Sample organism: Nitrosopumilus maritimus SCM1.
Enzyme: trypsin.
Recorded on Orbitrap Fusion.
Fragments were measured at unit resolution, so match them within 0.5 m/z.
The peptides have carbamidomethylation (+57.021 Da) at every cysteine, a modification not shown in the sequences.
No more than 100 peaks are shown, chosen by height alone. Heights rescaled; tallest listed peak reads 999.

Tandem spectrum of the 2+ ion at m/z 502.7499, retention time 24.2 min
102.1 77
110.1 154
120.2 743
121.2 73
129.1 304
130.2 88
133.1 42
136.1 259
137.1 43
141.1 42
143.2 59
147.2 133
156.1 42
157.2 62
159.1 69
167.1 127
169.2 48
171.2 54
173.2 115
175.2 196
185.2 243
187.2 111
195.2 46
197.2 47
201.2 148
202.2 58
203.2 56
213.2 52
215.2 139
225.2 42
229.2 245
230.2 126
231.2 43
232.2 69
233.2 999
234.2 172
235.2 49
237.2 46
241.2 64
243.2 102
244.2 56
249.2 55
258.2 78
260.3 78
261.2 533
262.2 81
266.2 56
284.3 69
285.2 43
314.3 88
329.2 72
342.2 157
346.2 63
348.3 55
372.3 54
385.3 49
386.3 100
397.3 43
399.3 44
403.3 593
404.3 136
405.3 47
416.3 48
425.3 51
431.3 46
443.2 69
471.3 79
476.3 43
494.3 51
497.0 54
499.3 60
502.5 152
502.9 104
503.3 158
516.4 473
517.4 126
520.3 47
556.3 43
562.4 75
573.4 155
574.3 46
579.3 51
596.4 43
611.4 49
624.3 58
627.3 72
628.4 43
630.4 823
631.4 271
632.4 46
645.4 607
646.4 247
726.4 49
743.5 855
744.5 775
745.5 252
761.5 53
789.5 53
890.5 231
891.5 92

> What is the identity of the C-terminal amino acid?
Arginine, symbol R.

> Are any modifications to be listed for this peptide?
No, nothing to report.

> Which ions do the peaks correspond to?
102.1 [a1] | 157.2 [y1-H2O] | 175.2 [y1] | 233.2 [a2] | 243.2 [b2-H2O] | 261.2 [b2] | 342.2 [b3-H2O] | 386.3 [y3-NH3] | 403.3 [y3] | 404.3 [y3 isotope] | 471.3 [b4-H2O] | 499.3 [y4-NH3] | 516.4 [y4] | 517.4 [y4 isotope] | 645.4 [y5] | 646.4 [y5 isotope] | 744.5 [y6] | 745.5 [y6 isotope]

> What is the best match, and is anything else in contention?
EMVELPMR
Match confidence: 99%

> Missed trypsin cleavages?
No, none.

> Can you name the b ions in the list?
b2.

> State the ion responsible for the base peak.
The signal at m/z 233.2 is annotated a2: the first 2 residues (EM), charge 1+, minus CO.

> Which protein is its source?
AAA family ATPase, CDC48 subfamily (Nmar_0011, A9A502), residues 191 to 198.